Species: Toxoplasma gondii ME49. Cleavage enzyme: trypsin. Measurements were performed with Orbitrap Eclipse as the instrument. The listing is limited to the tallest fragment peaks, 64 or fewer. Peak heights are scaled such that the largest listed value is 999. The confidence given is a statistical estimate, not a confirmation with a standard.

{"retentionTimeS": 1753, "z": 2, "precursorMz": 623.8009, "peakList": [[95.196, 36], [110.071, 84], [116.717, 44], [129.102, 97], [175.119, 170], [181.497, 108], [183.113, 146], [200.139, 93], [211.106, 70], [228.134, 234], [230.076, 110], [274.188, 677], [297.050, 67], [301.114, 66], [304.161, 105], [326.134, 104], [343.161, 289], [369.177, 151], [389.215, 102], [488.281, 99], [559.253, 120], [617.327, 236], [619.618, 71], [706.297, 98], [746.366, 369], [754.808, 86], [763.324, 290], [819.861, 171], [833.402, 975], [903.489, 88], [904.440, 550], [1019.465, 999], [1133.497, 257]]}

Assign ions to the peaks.
y1+ 175.12, y2+ 274.19, y3+ 389.22, y4+ 488.28, y5+ 617.33, y6+ 746.37, y7+ 833.40, y8+ 904.44, y9+ 1019.47, b2+ 228.13, b3+ 343.16, b2-NH3+ 211.11, b3-NH3+ 326.13, a2+ 200.14, int ND 230.08, int NDA 301.11

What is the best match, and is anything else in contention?
#1 LNDASEEVDVR [0.99]

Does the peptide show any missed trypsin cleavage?
No.

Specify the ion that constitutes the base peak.
The peak at m/z 1019.465 is the ion y9+, which here means the last 9 residues (DASEEVDVR), charge 1+.

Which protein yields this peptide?
Pre-mRNA-splicing factor CWC26, related protein (TGME49_264130, S8F8H1), residues 61 to 71.